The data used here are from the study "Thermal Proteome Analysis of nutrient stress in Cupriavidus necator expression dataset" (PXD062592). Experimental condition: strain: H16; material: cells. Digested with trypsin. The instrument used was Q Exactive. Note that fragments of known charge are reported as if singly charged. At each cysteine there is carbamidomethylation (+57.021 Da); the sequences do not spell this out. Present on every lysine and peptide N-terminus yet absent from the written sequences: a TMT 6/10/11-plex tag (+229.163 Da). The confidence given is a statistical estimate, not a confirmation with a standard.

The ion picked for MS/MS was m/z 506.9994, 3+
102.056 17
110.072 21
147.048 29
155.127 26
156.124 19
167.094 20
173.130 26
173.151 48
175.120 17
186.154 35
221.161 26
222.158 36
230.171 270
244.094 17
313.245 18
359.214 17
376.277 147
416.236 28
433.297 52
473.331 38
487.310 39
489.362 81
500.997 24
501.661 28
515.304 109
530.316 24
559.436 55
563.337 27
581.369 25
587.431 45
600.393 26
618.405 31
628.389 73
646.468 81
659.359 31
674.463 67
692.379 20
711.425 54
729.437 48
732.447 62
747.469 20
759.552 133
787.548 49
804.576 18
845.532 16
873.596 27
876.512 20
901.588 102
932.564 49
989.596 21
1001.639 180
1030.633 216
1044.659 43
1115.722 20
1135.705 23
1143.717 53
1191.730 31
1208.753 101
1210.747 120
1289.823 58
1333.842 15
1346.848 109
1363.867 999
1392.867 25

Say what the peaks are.
y1 (376.277); y2 (489.362); y3 (618.405); y4 (732.447); y5 (845.532); y6 (932.564); b1 (587.431); b2 (674.463); b3 (787.548); b4 (901.588); b5 (1030.633); b6 (1143.717); y3-H2O (600.393); a1 (559.436); a2 (646.468); a3 (759.552); a4 (873.596); a6 (1115.722); p-H2O^3 (500.997); immonium E (102.056); whole tag (230.171)

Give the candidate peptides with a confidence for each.
KSLNEIK (99%)